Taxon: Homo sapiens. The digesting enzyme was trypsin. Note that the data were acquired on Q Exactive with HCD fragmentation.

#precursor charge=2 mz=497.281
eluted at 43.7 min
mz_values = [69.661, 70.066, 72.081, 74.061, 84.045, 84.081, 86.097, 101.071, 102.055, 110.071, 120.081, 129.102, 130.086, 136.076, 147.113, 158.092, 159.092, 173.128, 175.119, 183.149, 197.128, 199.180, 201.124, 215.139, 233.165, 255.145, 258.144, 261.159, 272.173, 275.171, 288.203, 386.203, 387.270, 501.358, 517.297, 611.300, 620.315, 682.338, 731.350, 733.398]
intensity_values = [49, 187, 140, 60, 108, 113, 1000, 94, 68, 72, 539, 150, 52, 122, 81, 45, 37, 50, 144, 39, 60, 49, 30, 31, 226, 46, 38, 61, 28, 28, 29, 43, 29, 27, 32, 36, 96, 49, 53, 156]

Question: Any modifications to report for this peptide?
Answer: No, none to report.

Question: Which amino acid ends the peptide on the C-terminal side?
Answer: That is arginine (R).

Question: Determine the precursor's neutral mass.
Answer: 992.547 Da, i.e. (m/z − 1.00728) × 2.

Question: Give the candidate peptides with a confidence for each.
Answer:
#1 FLLGYQPR	0.99

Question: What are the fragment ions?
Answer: 70.066: P immonium, 84.045: Q-NH3 immonium, 86.097: L/I immonium, 101.071: Q immonium, 120.081: F immonium, 136.076: Y immonium, 158.092: y(1)-NH3, 175.119: y(1), 233.165: a(2), 255.145: y(2)-NH3, 261.159: b(2), 272.173: y(2), 620.315: y(5), 733.398: y(6)

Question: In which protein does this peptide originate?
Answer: Transcription elongation factor SPT6 (SUPT6H, Q7KZ85), residues 1472 to 1479.

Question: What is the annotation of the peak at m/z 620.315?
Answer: The identity of the m/z 620.315 peak is y(5): the last 5 residues (GYQPR), charge 1+.